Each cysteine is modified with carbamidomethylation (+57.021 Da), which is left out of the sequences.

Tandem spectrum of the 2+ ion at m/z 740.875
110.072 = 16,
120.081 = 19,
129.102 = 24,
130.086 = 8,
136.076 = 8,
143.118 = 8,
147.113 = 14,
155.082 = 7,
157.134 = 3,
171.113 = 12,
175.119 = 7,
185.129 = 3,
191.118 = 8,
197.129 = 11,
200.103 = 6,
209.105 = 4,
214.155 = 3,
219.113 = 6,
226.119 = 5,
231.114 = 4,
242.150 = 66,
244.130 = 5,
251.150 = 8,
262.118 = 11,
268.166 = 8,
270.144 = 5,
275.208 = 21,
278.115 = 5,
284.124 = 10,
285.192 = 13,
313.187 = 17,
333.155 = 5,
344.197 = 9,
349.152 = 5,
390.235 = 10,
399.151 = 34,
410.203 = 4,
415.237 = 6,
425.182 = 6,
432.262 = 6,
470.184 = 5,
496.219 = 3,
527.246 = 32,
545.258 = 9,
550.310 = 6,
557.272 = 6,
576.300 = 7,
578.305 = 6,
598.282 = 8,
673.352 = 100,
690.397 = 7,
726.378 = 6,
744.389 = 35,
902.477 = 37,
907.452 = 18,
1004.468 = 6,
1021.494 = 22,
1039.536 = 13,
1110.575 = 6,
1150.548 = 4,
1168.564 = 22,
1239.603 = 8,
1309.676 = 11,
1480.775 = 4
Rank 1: AGLAFNYAPGEDKK - very high
PTMs: none | Formula: C67H101N17O21 | Calculated mass: 1479.7358 Da | Intensity explained: 75% | Order not fixed by the main ion series: A1-L3, G10-E11
Annotated peaks: 147.113 [y1], 275.208 [y2], 390.235 [y3], 576.300 [y5], 673.352 [y6], 744.389 [y7], 907.452 [y8], 1021.494 [y9], 1168.564 [y10], 1239.603 [y11], 242.150 [b3], 313.187 [b4], 129.102 [y1-18], 130.086 [y1-17], 726.378 [y7-18], 1004.468 [y9-17], 1150.548 [y10-18], 557.272 [b6-17], 214.155 [a3], 285.192 [a4], 143.118 [int(GL-28)], 155.082 [int(PG)], 157.134 [int(LA-28)], 171.113 [int(GL)], 185.129 [int(LA)], 191.118 [int(AF-28)], 219.113 [int(AF)], 226.119 [int(APG)], 244.130 [int(DK)], 262.118 [int(FN)], 278.115 [int(NY)], 284.124 [int(PGE)], 333.155 [int(AFN)], 349.152 [int(NYA)], 399.151 [int(PGED)], 425.182 [int(FNY)], 496.219 [int(AFNY)], 527.246 [int(PGEDK)], 120.081 [immonium F], 136.076 [immonium Y]

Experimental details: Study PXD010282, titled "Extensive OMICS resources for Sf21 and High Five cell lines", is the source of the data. Organisms in this study: Spodoptera frugiperda and Trichoplusia ni. Conditions of this sample: strain: Sf21; material: cells; extract: tryptic peptides, high pH reversed-phase prefractionated; method: MaxQuant Andromeda peak list, HCD FTMS. The enzyme used for digestion was trypsin. Fragment peaks have been charge-reduced to 1+ wherever their charge could be determined.